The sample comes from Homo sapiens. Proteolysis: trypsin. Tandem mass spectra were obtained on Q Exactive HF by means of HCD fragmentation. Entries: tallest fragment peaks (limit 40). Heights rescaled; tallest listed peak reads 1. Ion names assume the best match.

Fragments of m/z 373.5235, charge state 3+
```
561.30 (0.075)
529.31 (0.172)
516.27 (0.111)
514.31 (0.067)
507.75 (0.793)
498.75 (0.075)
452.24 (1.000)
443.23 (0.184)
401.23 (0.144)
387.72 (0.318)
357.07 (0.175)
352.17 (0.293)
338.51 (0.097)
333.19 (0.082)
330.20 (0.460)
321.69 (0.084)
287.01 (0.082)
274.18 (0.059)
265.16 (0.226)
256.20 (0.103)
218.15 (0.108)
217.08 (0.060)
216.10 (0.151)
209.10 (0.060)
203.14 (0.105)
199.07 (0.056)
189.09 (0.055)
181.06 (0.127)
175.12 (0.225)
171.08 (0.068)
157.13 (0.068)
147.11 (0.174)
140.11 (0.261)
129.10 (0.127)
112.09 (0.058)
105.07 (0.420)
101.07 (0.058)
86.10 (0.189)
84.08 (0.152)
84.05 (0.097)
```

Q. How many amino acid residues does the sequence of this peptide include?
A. 9 amino acid residues.

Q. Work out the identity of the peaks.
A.
84.05 immonium E-H2O
86.10 immonium L/I
101.07 immonium Q
112.09 immonium R-NH3
175.12 y1
199.07 b2-NH3
216.10 b2
321.69 y5-NH3++
330.20 y5++
387.72 y6++
401.23 y3-NH3
443.23 y7-H2O++
452.24 y7++
507.75 y8-NH3++
514.31 y4-NH3
516.27 y8++

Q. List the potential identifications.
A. SQEDQLSRR (99%)

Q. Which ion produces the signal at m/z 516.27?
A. Identity of m/z 516.27: y8++ - the last 8 residues (QEDQLSRR), charge 2+.

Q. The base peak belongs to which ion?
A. m/z 452.24 is y7++: the last 7 residues (EDQLSRR), charge 2+.

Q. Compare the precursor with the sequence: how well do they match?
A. Calculated m/z 373.5231 implies an error of +1.0 ppm.

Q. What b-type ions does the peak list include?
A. b2.